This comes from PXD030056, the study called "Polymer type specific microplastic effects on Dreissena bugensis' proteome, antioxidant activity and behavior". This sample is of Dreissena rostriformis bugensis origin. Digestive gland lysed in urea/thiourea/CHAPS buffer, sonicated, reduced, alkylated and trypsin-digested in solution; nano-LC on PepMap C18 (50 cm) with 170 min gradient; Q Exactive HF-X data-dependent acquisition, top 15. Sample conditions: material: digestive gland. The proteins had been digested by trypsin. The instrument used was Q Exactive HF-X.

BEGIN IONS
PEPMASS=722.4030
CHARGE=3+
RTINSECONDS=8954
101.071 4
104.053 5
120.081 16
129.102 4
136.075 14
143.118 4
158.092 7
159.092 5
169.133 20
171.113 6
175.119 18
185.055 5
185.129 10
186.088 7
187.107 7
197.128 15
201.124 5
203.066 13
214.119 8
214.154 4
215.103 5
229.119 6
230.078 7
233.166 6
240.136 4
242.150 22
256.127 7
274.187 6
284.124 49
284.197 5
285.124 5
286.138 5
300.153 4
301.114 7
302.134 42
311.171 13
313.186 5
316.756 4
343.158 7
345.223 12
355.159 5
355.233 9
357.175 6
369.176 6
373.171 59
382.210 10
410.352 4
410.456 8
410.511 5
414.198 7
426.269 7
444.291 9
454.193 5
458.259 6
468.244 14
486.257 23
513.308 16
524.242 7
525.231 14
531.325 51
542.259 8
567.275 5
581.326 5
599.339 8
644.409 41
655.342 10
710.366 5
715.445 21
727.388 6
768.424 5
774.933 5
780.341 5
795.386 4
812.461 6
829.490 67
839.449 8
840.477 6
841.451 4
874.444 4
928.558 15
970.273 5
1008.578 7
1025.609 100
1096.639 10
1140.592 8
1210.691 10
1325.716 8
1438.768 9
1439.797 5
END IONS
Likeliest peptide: DSVAIIQLDNAPVNALSVAVR (0.99)
Elemental formula: C94H161N27O31; Calculated mass: 2164.1852 Da; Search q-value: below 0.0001; Observed mass: 2164.187 Da; Order taken from the database: D1-S2, Q7-L8
Annotated peaks: 101.071 (imm. Q); 143.118 (internal VA-CO); 158.092 (y1-NH3); 169.133 (internal PV-CO); 171.113 (internal VA); 175.119 (y1); 185.055 (b2-H2O); 185.129 (internal AI); 186.088 (internal NA); 187.107 (internal SV); 197.128 (internal PV); 201.124 (internal LS); 203.066 (b2); 214.119 (internal VN); 214.154 (internal IQ-CO); 229.119 (internal LD); 230.078 (internal DN); 242.150 (internal IQ); 274.187 (y2); 284.124 (b3-H2O); 284.197 (internal VAI); 301.114 (internal DNA); 302.134 (b3); 311.171 (internal PVN); 343.158 (internal LDN); 345.223 (y3); 355.159 (b4-H2O); 355.233 (internal IIQ); 357.175 (internal QLD); 373.171 (b4); 382.210 (internal NAPV); 414.198 (internal LDNA); 426.269 (internal AIIQ); 444.291 (y4); 458.259 (a5); 468.244 (b5-H2O); 486.257 (b5); 513.308 (y10^2+); 531.325 (y5); 581.326 (b6-H2O); 599.339 (b6); 644.409 (y6); 710.366 (b7-NH3); 715.445 (y7); 774.933 (y15-H2O^2+); 812.461 (y8-NH3); 829.490 (y8); 840.477 (b8); 928.558 (y9); 1008.578 (y10-NH3); 1025.609 (y10); 1096.639 (y11); 1140.592 (b11); 1210.691 (y12); 1325.716 (y13)